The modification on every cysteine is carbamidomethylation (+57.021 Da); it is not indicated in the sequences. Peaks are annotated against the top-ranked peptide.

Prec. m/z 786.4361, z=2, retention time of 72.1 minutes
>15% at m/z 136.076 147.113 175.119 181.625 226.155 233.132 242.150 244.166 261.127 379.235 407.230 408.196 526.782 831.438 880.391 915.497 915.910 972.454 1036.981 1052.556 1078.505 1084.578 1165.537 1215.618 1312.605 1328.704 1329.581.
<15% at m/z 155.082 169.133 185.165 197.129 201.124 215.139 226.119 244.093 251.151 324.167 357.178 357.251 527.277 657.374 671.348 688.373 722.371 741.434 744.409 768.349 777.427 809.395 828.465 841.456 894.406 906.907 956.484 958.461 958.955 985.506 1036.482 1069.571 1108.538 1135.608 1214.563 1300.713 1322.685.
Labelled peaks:
147.113  y1 +K
244.166  y2 +P
357.251  y3 +L
741.434  y7
828.465  y8 +S
915.497  y9 +S
1052.556  y10 +H
526.782  y10^2
407.230  b4
657.374  b6 +IH
744.409  b7 +S
831.438  b8 +S
985.506  b10 +PG
1084.578  b11 +V
1215.618  b12 +M
1328.704  b13 +L
226.155  y2-18
379.235  a4
1300.713  a13
777.427  prec-18^2
Sequence: [-17.0265]-QPVVIHSSPGVMLPK
Posterior probability: 99%
Modifications: cyclisation to pyroglutamate on the N-terminus
Elemental formula: C72H118N18O19S
Mass error: +2.2 ppm
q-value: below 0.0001
Measured neutral mass: 1570.858 Da
Residues whose order the peaks leave open: Q1-V4, P9-G10

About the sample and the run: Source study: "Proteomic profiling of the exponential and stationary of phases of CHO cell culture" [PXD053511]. Sample: Cricetulus griseus. Sample details: strain: CHO-K1GS (non-antibody producing); material: cell pellet; medium: CD FortiCHO with 4 mM L-glutamine; treatment: cycloheximide before harvest; dose: 100 µg/ml for 5 min; time: 96 h (exponential phase). The proteins were cleaved with trypsin. Instrument and fragmentation method: Orbitrap Eclipse, HCD.